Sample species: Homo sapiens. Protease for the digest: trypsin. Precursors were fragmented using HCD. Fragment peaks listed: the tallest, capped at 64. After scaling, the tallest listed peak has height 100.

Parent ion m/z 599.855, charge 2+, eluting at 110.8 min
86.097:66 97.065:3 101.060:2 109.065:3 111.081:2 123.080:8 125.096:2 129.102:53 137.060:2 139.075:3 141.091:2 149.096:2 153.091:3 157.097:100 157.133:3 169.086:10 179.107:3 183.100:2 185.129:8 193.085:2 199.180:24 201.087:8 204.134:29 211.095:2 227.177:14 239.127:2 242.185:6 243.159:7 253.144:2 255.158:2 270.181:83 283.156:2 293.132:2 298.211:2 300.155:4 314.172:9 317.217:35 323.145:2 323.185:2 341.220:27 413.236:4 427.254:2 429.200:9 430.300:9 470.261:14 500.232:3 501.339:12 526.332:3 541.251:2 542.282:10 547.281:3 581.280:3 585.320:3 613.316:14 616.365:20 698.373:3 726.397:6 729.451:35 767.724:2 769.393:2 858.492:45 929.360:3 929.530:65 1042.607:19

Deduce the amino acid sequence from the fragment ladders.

Precursor m/z 599.855, charge 2+, neutral mass 1197.695 Da.

With water plus a proton (19.018) as the starting point, the y ladder from the C-terminus reads:
y2 204.134: +185.116 = a gap that fits G + K (order open)
y3 317.217: +113.083 = L/I
y4 430.300: +113.083 = L/I
y5 501.339: +71.039 = A
y6 616.365: +115.026 = D
y7 729.451: +113.086 = L/I
y8 858.492: +129.041 = E
y9 929.530: +71.038 = A
y10 1042.607: +113.077 = L/I
MH+ - last y ion: 156.10 = a gap that fits R, or G + V (order open)

b ladder, read from the N-terminal end, beginning with a proton (1.007):
b? 157.097: +156.090 = a gap that fits R, or G + V (order open)
b? 270.181: +113.084 = L/I
b? 341.220: +71.039 = A
b? 470.261: +129.041 = E
b? 698.373: +228.112 = a gap that fits D + L/I, or E + V, or M + P (order open)

What the steps support is <156.090>LAELDALL<185.116>; they leave the rest open. Read L as L or I.

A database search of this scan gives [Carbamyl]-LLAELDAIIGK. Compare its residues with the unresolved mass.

[Carbamyl]-L accounts for the 156.090 gap (calc. 156.090).
GK accounts for the 185.116 gap (calc. 185.116).
Total: 1197.697 Da calculated, 1197.695 Da from the precursor.

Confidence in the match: confident
Explained peaks: imm(L/I) at 86.097; a1 at 129.102; b1 at 157.097; internal LA-CO at 157.133; internal LA at 185.129; internal II-CO at 199.180; internal AE at 201.087; y2 at 204.134; internal II at 227.177; a2 at 242.185; b2 at 270.181; internal AII at 298.211; internal LDA at 300.155; internal LAE at 314.172; y3 at 317.217; b3 at 341.220; internal LDAI at 413.236; internal LAEL at 427.254; internal AELD at 429.200; y4 at 430.300; b4 at 470.261; y5 at 501.339; y6 at 616.365; b6 at 698.373; y7 at 729.451; y8 at 858.492; y9 at 929.530; y10 at 1042.607